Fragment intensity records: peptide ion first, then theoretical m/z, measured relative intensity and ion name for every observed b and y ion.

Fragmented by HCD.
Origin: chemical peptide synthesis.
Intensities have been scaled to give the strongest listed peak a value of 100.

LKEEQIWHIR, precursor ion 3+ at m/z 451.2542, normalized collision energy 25
175.119 7 "y1"
213.135 4 "y3^2"
242.186 12 "b2"
288.203 13 "y2"
306.174 10 "y4^2"
314.669 3 "b5^2"
362.716 3 "y5^2"
371.229 3 "b3"
425.262 45 "y3"
426.746 6 "y6^2"
464.250 2 "b7^2"
491.267 10 "y7^2"
500.271 1 "b4"
532.780 3 "b8^2"
555.788 100 "y8^2"
589.322 1 "b9^2"
611.341 49 "y4"
619.836 63 "y9^2"
628.330 13 "b5"
724.425 11 "y5"
741.414 11 "b6"
852.484 6 "y6"
927.493 1 "b7"
981.526 2 "y7"
1064.552 1 "b8"
1110.569 2 "y8"

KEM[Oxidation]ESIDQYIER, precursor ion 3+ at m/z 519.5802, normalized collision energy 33
175.119 44 "y1"
209.126 4 "y3^2"
258.145 2 "b2"
267.615 2 "b4^2"
290.658 4 "y4^2"
304.162 48 "y2"
311.131 9 "b5^2"
354.687 1 "y5^2"
405.180 8 "b3"
417.246 100 "y3"
425.187 2 "b7^2"
534.223 15 "b4"
570.747 1 "b9^2"
580.309 94 "y4"
621.255 44 "b5"
708.367 31 "y5"
734.339 24 "b6"
823.394 33 "y6"
849.366 17 "b7"
936.479 1 "y7"
977.424 8 "b8"

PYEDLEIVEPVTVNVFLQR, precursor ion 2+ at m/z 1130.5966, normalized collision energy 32
175.119 9 "y1"
261.123 24 "b2"
303.178 4 "y2"
390.166 36 "b3"
416.262 3 "y3"
505.193 70 "b4"
563.330 7 "y4"
618.277 27 "b5"
662.398 3 "y5"
747.320 64 "b6"
776.441 10 "y6"
860.404 25 "b7"
875.510 5 "y7"
959.472 5 "b8"
976.557 9 "y8"
1075.626 3 "y9"
1088.515 4 "b9"
1172.679 100 "y10"
1301.721 57 "y11"
1400.790 58 "y12"
1513.874 26 "y13"
1642.916 15 "y14"
1756.000 3 "y15"
1871.027 2 "y16"

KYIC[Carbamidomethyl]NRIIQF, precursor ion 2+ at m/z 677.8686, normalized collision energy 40
166.086 87 "y1"
292.166 23 "b2"
405.250 15 "b3"
418.216 18 "b6^2"
679.323 17 "b5"
790.457 21 "y6"
835.424 31 "b6"
950.488 100 "y7"
1063.572 97 "y8"
1226.635 79 "y9"

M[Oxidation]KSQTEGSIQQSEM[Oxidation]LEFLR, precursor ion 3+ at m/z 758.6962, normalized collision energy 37
175.119 100 "y1"
276.138 43 "b2"
288.203 33 "y2"
361.163 6 "b6^2"
363.170 14 "b3"
433.190 5 "b8^2"
435.271 99 "y3"
491.228 15 "b4"
564.314 80 "y4"
592.276 13 "b5"
677.398 83 "y5"
721.319 18 "b6"
778.340 16 "b7"
799.345 4 "b14^2"
824.433 34 "y6"
865.372 48 "b8"
953.476 19 "y7"
1040.508 44 "y8"
1168.567 19 "y9"
1296.625 11 "y10"

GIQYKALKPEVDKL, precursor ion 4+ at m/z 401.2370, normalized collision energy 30
132.102 42 "y1"
171.113 24 "b2"
260.197 23 "y2"
299.171 7 "b3"
350.697 100 "y6^2"
375.224 26 "y3"
380.904 7 "y10^3"
414.745 13 "y7^2"
435.259 13 "y11^3"
477.945 18 "y12^3"
506.806 34 "y9^2"
515.640 5 "y13^3"
570.853 22 "y10^2"
603.335 16 "y5"
700.388 73 "y6"
716.414 8 "y12^2"
828.483 9 "y7"
1012.604 3 "y9"

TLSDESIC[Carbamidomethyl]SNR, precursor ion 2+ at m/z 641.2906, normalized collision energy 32
175.119 4 "y1"
215.139 34 "b2"
289.162 3 "y2"
302.171 5 "b3"
325.158 1 "y5^2"
376.194 10 "y3"
417.198 3 "b4"
534.225 1 "y9^2"
536.225 28 "y4"
546.241 1 "b5"
590.767 1 "y10^2"
633.273 1 "b6"
649.309 14 "y5"
736.341 33 "y6"
865.383 22 "y7"
980.410 20 "y8"
1067.442 100 "y9"
1180.526 1 "y10"

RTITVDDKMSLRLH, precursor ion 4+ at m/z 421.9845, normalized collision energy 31
156.077 96 "y1"
213.135 2 "y3^2"
236.648 5 "b4^2"
258.156 30 "b2"
269.161 8 "y2"
295.509 5 "y7^3"
313.193 5 "y5^2"
333.852 39 "y8^3"
371.240 100 "b3"
372.194 10 "y9^3"
378.713 20 "y6^2"
405.217 5 "y10^3"
425.262 13 "y3"
438.899 2 "y11^3"
442.760 37 "y7^2"
472.288 100 "b4"
472.926 5 "b12^3"
500.274 38 "y8^2"
510.277 2 "y13^3"
538.346 13 "y4"
557.787 73 "y9^2"
571.356 11 "b5"
607.322 23 "y10^2"
625.378 63 "y5"
657.845 9 "y11^2"
686.383 22 "b6"
756.419 53 "y6"
801.410 3 "b7"
884.513 3 "y7"
999.540 2 "y8"
1114.567 2 "y9"

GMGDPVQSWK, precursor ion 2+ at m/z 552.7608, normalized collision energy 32
147.113 22 "y1"
189.069 30 "b2"
246.091 12 "b3"
333.192 6 "y2"
361.118 8 "b4"
372.706 21 "y6^2"
420.224 17 "y3"
548.283 14 "y4"
557.239 1 "b6"
744.404 100 "y6"
859.431 9 "y7"
916.452 53 "y8"

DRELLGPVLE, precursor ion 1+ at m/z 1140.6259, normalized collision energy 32
261.145 8 "y2"
272.135 5 "b2"
401.178 10 "b3"
457.266 19 "y4"
514.287 20 "y5"
627.346 20 "b5"
684.367 13 "b6"
781.420 1 "b7"
869.498 1 "y8"
880.489 8 "b8"
993.573 27 "b9"
1025.599 100 "y9"